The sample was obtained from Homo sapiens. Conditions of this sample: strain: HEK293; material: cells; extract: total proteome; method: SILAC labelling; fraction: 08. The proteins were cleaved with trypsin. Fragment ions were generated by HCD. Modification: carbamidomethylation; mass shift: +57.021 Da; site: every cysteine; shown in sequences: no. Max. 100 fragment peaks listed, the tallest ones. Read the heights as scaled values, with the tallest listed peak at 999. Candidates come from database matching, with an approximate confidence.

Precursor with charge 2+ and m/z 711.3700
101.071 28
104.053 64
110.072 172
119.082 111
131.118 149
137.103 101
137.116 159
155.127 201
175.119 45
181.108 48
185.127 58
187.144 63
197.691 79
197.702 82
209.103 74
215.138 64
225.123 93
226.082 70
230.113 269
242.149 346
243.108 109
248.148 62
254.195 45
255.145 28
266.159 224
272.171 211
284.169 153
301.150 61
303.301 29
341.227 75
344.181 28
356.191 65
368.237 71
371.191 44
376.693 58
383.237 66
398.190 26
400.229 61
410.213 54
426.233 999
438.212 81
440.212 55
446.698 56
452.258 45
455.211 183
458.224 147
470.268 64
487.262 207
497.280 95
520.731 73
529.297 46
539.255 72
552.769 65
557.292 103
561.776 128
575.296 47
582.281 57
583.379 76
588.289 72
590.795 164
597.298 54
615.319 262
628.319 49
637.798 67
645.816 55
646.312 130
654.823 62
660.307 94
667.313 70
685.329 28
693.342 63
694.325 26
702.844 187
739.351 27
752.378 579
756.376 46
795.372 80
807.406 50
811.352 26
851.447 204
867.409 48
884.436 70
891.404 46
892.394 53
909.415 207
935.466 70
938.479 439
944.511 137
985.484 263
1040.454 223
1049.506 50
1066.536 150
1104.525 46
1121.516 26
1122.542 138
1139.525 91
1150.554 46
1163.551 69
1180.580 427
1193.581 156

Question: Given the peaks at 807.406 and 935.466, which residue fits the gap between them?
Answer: With a residue mass of 128.059, glutamine (Q) matches the gap of 128.060.

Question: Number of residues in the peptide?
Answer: It contains 12 residues.

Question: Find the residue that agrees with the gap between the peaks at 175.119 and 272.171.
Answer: Measured gap 97.052 versus residue mass 97.053: a match to proline (P).

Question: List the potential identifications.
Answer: LQNQSVHQSQPR (confidence 90%)

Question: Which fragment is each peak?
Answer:
ion	m/z
y6	752.378
y8	938.479
y10	1180.580
b2	242.149
y5	615.319
y2	272.171
y4	487.262
y7	851.447
imm H	110.072
y10++	590.795
y9	1066.536
y11-NH3++	646.312
int QN	243.108
b2-NH3	225.123
b8	935.466
y10-NH3	1163.551
b3	356.191
y11++	654.823
y3	400.229
y6++	376.693
y10-NH3++	582.281
y11-H2O++	645.816
b7	807.406
y9-NH3	1049.506
b10	1150.554
y1	175.119
y2-NH3	255.145
imm Q	101.071

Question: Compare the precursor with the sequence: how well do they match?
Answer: The calculated value is m/z 711.3658, and the resulting error is +5.9 ppm.

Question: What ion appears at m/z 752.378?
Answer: m/z 752.378: y6, the last 6 residues (HQSQPR), charge 1+.

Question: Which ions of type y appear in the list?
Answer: y1, y2, y3, y4, y5, y6, y7, y8, y9, y10 and y11.

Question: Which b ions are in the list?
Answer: b2, b3, b7, b8 and b10.